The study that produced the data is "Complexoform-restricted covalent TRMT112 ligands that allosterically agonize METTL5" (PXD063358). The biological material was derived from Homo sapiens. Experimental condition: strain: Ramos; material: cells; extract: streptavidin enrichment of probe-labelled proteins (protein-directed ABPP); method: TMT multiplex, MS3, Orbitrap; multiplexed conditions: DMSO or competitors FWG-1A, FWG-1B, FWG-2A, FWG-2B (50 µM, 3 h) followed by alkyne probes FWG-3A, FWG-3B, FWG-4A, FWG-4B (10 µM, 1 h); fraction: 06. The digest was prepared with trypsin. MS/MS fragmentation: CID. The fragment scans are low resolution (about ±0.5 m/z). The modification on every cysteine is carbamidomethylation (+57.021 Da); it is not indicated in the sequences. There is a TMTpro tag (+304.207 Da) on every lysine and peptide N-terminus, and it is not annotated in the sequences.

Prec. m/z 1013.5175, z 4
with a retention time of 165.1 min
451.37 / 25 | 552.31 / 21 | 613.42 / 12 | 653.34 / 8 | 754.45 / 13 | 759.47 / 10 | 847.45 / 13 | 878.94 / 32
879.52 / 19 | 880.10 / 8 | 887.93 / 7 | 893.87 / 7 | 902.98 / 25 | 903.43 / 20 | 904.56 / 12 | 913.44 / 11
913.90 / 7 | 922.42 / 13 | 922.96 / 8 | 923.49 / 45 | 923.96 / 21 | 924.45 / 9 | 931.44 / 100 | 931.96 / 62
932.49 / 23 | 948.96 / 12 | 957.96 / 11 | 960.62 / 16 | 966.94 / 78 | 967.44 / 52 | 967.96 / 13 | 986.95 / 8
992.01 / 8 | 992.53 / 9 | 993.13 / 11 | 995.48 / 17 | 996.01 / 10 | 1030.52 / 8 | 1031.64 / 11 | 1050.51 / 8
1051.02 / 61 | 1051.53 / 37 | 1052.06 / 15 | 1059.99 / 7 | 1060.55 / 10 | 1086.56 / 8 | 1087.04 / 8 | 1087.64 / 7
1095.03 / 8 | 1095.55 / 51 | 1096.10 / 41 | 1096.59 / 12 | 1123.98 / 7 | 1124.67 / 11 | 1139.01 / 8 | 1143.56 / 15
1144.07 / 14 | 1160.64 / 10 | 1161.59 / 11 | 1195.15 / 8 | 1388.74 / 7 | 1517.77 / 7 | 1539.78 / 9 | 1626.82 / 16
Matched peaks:
451.37  y1
552.31  y2
653.34  y3
754.45  y4
847.45  b5
887.93  b14++
902.98  y13++
923.49  b15++
931.44  y14++
960.62  b6
967.44  b16++
1030.52  y6
1031.64  b7
1051.02  b18-H2O++ or y17-H2O++
1086.56  b19-H2O++
1095.55  b19++
1123.98  b20++
1139.01  y19++
1143.56  y7 or b8-NH3
1160.64  b8
1517.77  b11
Candidate peptides:
1) ENVSILAEDLEGSLASSVAGPNSESM[Oxidation]IFETTTK [0.99]
Modifications: oxidation on M26; Backbone bonds with an ion: 15 of 32; From protein: Nuclear pore complex protein Nup133 (NUP133, Q8WUM0); Residues: 477-509; Precursor neutral mass: 4050.041 Da; Residues whose order the peaks leave open: E1-I5, D9-E11, G12-L14, S17-A19, P21-I27, F28-E29